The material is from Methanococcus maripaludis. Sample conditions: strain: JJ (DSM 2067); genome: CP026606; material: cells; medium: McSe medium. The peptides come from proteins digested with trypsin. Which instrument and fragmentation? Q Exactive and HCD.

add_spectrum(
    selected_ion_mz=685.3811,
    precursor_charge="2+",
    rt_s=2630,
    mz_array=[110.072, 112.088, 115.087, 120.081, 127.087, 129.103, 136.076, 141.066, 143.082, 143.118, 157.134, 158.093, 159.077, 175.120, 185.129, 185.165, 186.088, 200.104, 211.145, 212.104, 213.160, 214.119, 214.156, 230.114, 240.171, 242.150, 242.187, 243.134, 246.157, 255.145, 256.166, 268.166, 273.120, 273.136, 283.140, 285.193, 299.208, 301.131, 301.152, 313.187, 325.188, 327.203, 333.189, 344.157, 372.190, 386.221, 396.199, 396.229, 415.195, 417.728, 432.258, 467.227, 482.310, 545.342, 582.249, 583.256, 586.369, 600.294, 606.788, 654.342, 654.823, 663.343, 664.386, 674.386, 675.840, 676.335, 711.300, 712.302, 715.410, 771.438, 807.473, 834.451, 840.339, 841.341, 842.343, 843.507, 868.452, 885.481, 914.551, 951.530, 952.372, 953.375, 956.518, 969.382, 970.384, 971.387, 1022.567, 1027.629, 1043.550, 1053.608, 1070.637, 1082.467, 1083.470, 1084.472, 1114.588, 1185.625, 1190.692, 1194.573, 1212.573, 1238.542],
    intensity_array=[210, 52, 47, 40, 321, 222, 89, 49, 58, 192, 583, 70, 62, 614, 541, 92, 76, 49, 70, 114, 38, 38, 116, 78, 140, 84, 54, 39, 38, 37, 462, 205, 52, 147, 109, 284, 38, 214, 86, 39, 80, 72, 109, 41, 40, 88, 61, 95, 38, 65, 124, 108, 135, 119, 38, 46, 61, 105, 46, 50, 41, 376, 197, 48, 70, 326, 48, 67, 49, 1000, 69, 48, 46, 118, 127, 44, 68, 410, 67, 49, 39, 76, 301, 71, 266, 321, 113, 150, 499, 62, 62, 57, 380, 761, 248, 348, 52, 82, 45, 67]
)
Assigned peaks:
175.120,y1 +R
246.157,y2 +A
333.189,y3 +S
432.258,y4 +V
545.342,y5 +I
674.386,y6 +E
771.438,y7 +P
386.221,y7^2
885.481,y8 +N
956.518,y9 +A
1043.550,y10 +S
1114.588,y11 +A
1185.625,y12 +A
185.129,b2 +AI
256.166,b3 +A
327.203,b4 +A
158.093,y1-NH3
868.452,y8-NH3
396.229,b5-H2O
157.134,a2
299.208,a4
212.104,int AAS-H2O
230.114,int AAS
273.120,int SAN
283.140,int ANP
301.152,int AASA
344.157,int ASAN
112.088,imm R-NH3
Interpretation: AIAASANPEIVSAR - confident, 99%
Theoretical neutral mass: 1368.7361 Da
Matched intensity: 44%
Cleavages seen: 12 of 13
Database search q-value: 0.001
Protein: Large ribosomal subunit protein uL4 (rpl4, P60846)
Protein positions: 115-128
Species: Methanococcus maripaludis